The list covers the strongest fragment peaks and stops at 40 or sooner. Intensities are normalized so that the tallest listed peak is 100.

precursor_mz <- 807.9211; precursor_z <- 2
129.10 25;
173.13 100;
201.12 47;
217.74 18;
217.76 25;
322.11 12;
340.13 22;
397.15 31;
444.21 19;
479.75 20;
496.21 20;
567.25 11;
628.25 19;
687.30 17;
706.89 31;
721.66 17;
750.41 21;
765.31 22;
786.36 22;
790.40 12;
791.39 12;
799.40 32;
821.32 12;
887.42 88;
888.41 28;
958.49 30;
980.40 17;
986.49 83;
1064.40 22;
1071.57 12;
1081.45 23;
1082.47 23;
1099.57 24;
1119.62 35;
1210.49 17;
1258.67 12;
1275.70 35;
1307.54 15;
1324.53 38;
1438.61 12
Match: DSHGVAQVRFVTGNK (0.90)
Mods: none
Formula: C69H111N23O22
Monoisotopic mass: 1613.8274 Da
Precursor mass error: +0.2 ppm
Cleavages seen: 6 of 14
Protein's organism: Mus musculus
Observed mass: 1613.828 Da
Stretches of unproven order: Q7-K15
Annotated peaks: 1275.70 y12; 1119.62 y10; 799.40 parent-NH3++; 706.89 y13++; 397.15 b4; 129.10 y1-H2O; 340.13 b3; 750.41 y14++; 496.21 b5; 1258.67 y12-NH3; 322.11 b3-H2O; 567.25 b6
Looks chimeric with: TVETRDGQVINETSQHHDDLE/3 at m/z 808.37, with 201.12 b2; 628.25 y5; 887.42 b8; 980.40 y8; 986.49 b9; 1081.45 y9; 1099.57 b10; 1210.49 y10

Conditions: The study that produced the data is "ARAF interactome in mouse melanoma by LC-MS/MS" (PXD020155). This one is from Mus musculus. Recorded for this sample: strain: NRAS-mutated mouse melanoma cells; material: cultured melanoma cells; medium: HAM F-12 with 10% fetal bovine serum; extract: anti-ARAF immunoprecipitation, on-bead tryptic digest. The peptides come from proteins digested with trypsin. Run on Q Exactive HF-X, fragmented with HCD.